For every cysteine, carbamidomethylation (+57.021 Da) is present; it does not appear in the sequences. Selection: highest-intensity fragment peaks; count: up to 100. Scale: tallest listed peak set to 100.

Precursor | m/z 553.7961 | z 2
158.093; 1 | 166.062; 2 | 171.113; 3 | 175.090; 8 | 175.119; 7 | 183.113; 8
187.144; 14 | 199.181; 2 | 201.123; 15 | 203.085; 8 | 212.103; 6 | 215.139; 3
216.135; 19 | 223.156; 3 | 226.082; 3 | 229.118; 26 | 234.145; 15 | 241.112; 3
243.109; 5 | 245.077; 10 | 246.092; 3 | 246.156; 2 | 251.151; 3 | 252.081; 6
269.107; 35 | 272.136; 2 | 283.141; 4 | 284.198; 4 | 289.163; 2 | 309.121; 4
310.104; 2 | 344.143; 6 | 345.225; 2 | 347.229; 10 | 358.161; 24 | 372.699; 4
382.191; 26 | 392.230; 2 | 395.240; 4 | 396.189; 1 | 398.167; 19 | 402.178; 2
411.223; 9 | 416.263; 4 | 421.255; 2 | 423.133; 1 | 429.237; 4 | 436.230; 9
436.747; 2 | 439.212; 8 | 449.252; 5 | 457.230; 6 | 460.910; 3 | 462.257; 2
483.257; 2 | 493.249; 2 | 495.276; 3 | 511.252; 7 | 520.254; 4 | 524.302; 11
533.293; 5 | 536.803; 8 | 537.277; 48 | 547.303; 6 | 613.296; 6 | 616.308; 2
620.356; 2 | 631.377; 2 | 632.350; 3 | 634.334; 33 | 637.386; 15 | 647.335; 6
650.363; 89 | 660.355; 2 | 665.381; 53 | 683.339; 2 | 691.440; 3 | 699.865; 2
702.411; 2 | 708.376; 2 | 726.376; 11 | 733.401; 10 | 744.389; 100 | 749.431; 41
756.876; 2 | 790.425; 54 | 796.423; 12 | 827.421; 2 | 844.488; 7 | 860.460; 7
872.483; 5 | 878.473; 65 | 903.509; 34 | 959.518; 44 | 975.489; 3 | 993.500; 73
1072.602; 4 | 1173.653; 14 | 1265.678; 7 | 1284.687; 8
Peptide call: IDEVLTFNR (near certain)
Mods: none
Elemental formula: C49H79N13O16
Monoisotopic mass: 1105.5768 Da
Precursor mass error: +0.8 ppm
Matched intensity: 36%
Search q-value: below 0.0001
Neutral mass: 1105.578 Da
Order not fixed by the main ion series: none
What each peak is:
650.363  y5
993.500  y8
878.473  y7
537.277  y4
749.431  y6
229.118  b2
358.161  b3
201.123  a2
436.230  y3
175.119  y1
860.460  y7-18
344.143  int. DEV
457.230  b4
429.237  a4
520.254  y4-17
632.350  y5-18
975.489  y8-18
272.136  y2-17
289.163  y2
158.093  y1-17
Probably co-isolated: MHILGIMNQTISKPNADISK (4+), giving y2 234.145, b2 269.107, y3 347.229, b3 382.191, y4 462.257, b4 495.276, y5 533.293, y6 647.335, b6 665.381, y7 744.389, b7 796.423, y8 872.483, y9 959.518, y10 1072.602, y11 1173.653

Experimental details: Sample details: organism: Treponema phagedenis; material: cell pellet. The sample was digested using trypsin. Spectra from Q Exactive.